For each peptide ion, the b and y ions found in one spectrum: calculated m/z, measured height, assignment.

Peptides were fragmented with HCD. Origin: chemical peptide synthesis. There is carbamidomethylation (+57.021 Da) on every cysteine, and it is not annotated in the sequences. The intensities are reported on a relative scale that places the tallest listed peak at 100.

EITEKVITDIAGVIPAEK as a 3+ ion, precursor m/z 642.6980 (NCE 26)
147.113 3 <y1>
243.134 15 <b2>
357.213 1 <y7²⁺>
392.732 6 <y8²⁺>
444.245 49 <y4>
449.274 3 <y9²⁺>
506.787 1 <y10²⁺>
515.277 16 <b9²⁺>
557.329 30 <y5>
571.819 9 <b10²⁺>
601.319 3 <b5>
607.337 3 <b11²⁺>
635.848 3 <b12²⁺>
656.398 15 <y6>
700.388 6 <b6>
713.419 100 <y7>
784.456 60 <y8>
813.472 6 <b7>
842.480 15 <y16²⁺>
897.540 3 <y9>
1029.546 39 <b9>
1113.615 3 <y11>
1142.630 3 <b10>
1270.689 3 <b12>

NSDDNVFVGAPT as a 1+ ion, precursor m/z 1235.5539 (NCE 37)
202.082 55 <b2>
217.118 100 <y2>
288.155 4 <y3>
317.109 26 <b3>
432.136 86 <b4>
546.179 50 <b5>
645.247 60 <b6>
792.316 7 <b7>
891.384 2 <b8>

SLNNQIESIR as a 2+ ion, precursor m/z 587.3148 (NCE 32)
175.119 29 <y1>
201.123 45 <b2>
288.203 11 <y2>
315.166 9 <b3>
373.214 1 <y6²⁺>
375.235 53 <y3>
429.209 11 <b4>
430.235 2 <y7²⁺>
487.257 7 <y8²⁺>
504.278 100 <y4>
543.799 1 <y9²⁺>
557.268 9 <b5>
617.362 99 <y5>
670.352 1 <b6>
745.420 42 <y6>
859.463 51 <y7>
973.506 83 <y8>

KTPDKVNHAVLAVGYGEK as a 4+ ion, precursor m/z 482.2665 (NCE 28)
147.113 10 <y1>
230.150 9 <b2>
248.624 4 <y4²⁺>
276.155 3 <y2>
277.134 3 <y5²⁺>
307.503 2 <b8³⁺>
326.669 10 <y6²⁺>
331.182 6 <b9³⁺>
333.177 24 <y3>
362.187 1 <y7²⁺>
364.205 6 <b10³⁺>
401.900 6 <b11³⁺>
418.729 2 <y8²⁺>
425.579 5 <b12³⁺>
442.230 2 <b4>
460.751 6 <b8²⁺>
496.270 26 <b9²⁺>
545.804 52 <b10²⁺>
553.262 100 <y5>
572.311 1 <y11²⁺>
602.346 36 <b11²⁺>
637.864 56 <b12²⁺>
652.330 29 <y6>
687.399 2 <b13²⁺>
715.909 3 <b14²⁺>
723.367 19 <y7>
836.451 6 <y8>

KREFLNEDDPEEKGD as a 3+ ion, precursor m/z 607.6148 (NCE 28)
134.045 4 <y1>
191.066 9 <y2>
285.203 1 <b2>
319.161 15 <y3>
337.653 54 <y6²⁺>
337.703 5 <b5²⁺>
394.724 6 <b6²⁺>
395.167 6 <y7²⁺>
414.246 2 <b3>
448.204 13 <y4>
459.246 19 <b7²⁺>
516.759 38 <b8²⁺>
561.314 4 <b4>
574.273 100 <b9²⁺>
577.246 7 <y5>
622.799 3 <b10²⁺>
674.299 74 <y6>
674.398 8 <b5>
687.320 15 <b11²⁺>
751.842 19 <b12²⁺>
788.441 7 <b6>
789.326 14 <y7>
815.889 6 <b13²⁺>
844.400 2 <b14²⁺>
904.353 14 <y8>
917.484 3 <b7>
1032.511 4 <b8>
1033.396 5 <y9>
1147.538 13 <b9>

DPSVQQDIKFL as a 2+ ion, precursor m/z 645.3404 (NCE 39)
132.102 10 <y1>
213.087 62 <b2>
279.170 54 <y2>
300.119 100 <b3>
399.187 12 <b4>
407.265 56 <y3>
520.349 8 <y4>
527.246 19 <b5>
635.376 4 <y5>
655.305 19 <b6>
770.332 15 <b7>
883.416 4 <b8>
891.493 4 <y7>

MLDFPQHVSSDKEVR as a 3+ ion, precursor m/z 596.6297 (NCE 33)
175.119 10 <y1>
245.132 19 <b2>
274.187 7 <y2>
360.159 23 <b3>
403.230 3 <y3>
410.712 3 <y7²⁺>
460.246 2 <y8²⁺>
507.227 2 <b4>
528.775 26 <y9²⁺>
531.325 12 <y4>
592.805 6 <y10²⁺>
641.331 100 <y11²⁺>
646.352 3 <y5>
714.865 45 <y12²⁺>
733.384 6 <y6>
772.379 50 <y13²⁺>
820.416 41 <y7>
828.921 22 <y14²⁺>
919.484 19 <y8>
1056.543 17 <y9>
1184.602 3 <y10>
1281.655 3 <y11>

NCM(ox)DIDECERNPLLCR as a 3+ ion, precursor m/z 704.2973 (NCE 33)
175.119 12 <y1>
275.081 26 <b2>
329.689 5 <y5²⁺>
335.150 4 <y2>
422.116 4 <b3>
448.234 8 <y3>
464.761 11 <y7²⁺>
529.282 6 <y8²⁺>
537.143 5 <b4>
561.318 3 <y4>
609.298 24 <y9²⁺>
658.370 13 <y5>
673.819 61 <y10²⁺>
731.332 100 <y11²⁺>
772.413 6 <y6>
787.874 65 <y12²⁺>
845.388 91 <y13²⁺>
918.906 35 <y14²⁺>
998.921 2 <y15²⁺>

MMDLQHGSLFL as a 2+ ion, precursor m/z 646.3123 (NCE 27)
132.102 25 <y1>
263.088 16 <b2>
279.170 60 <y2>
378.115 13 <b3>
450.689 9 <b8²⁺>
507.231 12 <b9²⁺>
580.765 8 <b10²⁺>
673.367 10 <y6>
756.317 6 <b6>
813.338 5 <b7>
900.370 28 <b8>
914.509 9 <y8>
1013.454 100 <b9>
1029.536 74 <y9>
1160.523 47 <b10>

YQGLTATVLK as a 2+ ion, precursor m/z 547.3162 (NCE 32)
147.113 29 <y1>
260.197 15 <y2>
292.129 34 <b2>
349.151 14 <b3>
359.265 7 <y3>
460.313 12 <y4>
531.350 13 <y5>
632.398 25 <y6>
745.482 9 <y7>
802.503 100 <y8>
930.562 4 <y9>

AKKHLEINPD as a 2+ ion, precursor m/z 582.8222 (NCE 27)
134.045 2 <y1>
200.139 4 <b2>
231.098 100 <y2>
328.234 3 <b3>
345.140 11 <y3>
410.756 1 <b7²⁺>
458.225 1 <y4>
465.293 2 <b4>
467.777 16 <b8²⁺>
516.303 10 <b9²⁺>
578.377 6 <b5>
587.267 2 <y5>
707.420 5 <b6>
820.504 12 <b7>
837.410 6 <y7>
934.547 54 <b8>
965.505 4 <y8>

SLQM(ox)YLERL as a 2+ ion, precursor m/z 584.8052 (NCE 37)
132.102 3 <y1>
201.123 29 <b2>
288.203 34 <y2>
329.182 15 <b3>
417.246 57 <y3>
484.747 1 <y7²⁺>
530.330 53 <y4>
693.393 100 <y5>
840.428 31 <y6>
968.487 18 <y7>

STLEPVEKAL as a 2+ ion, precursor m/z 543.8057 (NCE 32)
132.102 5 <y1>
189.087 23 <b2>
203.139 4 <y2>
302.171 9 <b3>
328.703 27 <y6²⁺>
331.234 13 <y3>
431.214 7 <b4>
460.277 15 <y4>
500.290 8 <y9²⁺>
559.345 4 <y5>
656.398 100 <y6>
785.440 15 <y7>
898.524 8 <y8>
955.509 5 <b9>